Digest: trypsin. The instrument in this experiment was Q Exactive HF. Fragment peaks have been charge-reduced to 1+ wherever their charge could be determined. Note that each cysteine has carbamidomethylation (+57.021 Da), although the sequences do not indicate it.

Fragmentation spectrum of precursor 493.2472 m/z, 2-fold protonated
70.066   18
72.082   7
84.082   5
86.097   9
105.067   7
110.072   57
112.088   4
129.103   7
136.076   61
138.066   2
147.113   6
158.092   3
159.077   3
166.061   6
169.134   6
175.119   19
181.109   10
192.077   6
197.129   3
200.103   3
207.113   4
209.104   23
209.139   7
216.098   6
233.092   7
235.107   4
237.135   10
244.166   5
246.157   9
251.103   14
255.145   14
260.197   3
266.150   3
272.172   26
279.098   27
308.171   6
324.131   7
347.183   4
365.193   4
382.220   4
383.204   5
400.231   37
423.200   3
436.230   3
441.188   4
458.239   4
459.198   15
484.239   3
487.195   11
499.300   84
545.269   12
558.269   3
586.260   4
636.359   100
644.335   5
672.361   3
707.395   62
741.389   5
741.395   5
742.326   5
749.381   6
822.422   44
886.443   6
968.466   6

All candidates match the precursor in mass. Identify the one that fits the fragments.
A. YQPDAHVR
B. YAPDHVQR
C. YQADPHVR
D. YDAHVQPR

D, that is, YDAHVQPR. The counts of b and y ions that match are 2 for A, 3 for B, 2 for C and 10 for D.

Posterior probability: 99%
Assignments: 175.119 y1, 272.172 y2, 400.231 y3, 499.300 y4, 636.359 y5, 707.395 y6, 822.422 y7, 279.098 b2, 487.195 b4, 586.260 b5, 158.092 y1-NH3, 255.145 y2-NH3, 382.220 y3-H2O, 383.204 y3-NH3, 251.103 a2, 459.198 a4, 558.269 a5, 484.239 precursor-H2O(2+), 181.109 int. AH-CO, 209.104 int. AH, 209.139 int. HV-CO, 237.135 int. HV, 308.171 int. AHV, 324.131 int. DAH, 365.193 int. HVQ, 423.200 int. DAHV, 436.230 int. AHVQ, 70.066 P immonium, 72.082 V immonium, 110.072 H immonium, 112.088 R-NH3 immonium, 136.076 Y immonium